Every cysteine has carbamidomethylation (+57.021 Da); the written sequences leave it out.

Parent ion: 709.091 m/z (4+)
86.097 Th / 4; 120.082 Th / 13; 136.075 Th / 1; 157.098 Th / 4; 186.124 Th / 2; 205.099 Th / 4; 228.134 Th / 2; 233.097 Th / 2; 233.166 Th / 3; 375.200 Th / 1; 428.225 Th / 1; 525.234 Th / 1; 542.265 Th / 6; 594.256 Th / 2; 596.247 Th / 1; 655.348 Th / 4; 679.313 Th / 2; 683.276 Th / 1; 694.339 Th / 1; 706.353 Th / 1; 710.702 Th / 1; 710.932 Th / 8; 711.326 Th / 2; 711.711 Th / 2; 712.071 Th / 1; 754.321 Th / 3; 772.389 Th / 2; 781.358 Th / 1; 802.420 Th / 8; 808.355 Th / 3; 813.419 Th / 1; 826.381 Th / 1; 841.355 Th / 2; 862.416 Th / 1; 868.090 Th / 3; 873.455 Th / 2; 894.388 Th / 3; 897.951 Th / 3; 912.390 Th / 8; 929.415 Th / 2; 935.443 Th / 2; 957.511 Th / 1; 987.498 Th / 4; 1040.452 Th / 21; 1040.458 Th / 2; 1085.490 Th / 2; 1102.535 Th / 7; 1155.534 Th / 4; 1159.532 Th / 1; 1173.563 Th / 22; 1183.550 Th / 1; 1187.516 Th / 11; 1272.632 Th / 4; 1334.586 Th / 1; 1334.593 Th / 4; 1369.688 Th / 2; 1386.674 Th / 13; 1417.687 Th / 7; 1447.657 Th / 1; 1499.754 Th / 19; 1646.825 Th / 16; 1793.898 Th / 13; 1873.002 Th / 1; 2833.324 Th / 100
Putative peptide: TMEPHSASAQFFINVADNAFLNHSGK, probability 99%
Mods: none
Molecular formula: C125H185N35O39S
Calculated mass: 2832.3290 Da
Share of listed intensity explained: 83%
Backbone bonds with an ion: 19 of 25
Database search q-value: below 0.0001
Precursor neutral mass: 2832.335 Da
Peak annotations: [(428.23, "y4"), (542.27, "y5 +N"), (655.35, "y6 +L"), (802.42, "y7 +F"), (873.46, "y8 +A"), (987.50, "y9 +N"), (1102.54, "y10 +D"), (1173.56, "y11 +A"), (1272.63, "y12 +V"), (1386.67, "y13 +N"), (1499.75, "y14 +I"), (1646.83, "y15 +F"), (1793.90, "y16 +F"), (233.10, "b2 +TM"), (596.25, "b5 +EPH"), (683.28, "b6 +S"), (754.32, "b7 +A"), (841.36, "b8 +S"), (912.39, "b9 +A"), (1040.45, "b10 +Q"), (1187.52, "b11 +F"), (594.26, "b11^2+"), (1334.59, "b12 +F"), (1447.66, "b13 +I"), (781.36, "b14^2+ +N"), (186.12, "y2-18"), (525.23, "y5-17"), (1085.49, "y10-17"), (1155.53, "y11-18"), (894.39, "b9-18"), (205.10, "a2"), (2833.32, "precursor"), (228.13, "int(IN)"), (375.20, "int(FIN)"), (86.10, "immonium L/I"), (120.08, "immonium F")]

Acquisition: The sample derives from Pseudomonas fluorescens. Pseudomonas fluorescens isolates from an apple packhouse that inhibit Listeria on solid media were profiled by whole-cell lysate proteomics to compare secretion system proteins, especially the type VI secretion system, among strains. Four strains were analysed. Digestion protease: trypsin. Analysis was carried out on TripleTOF 6600.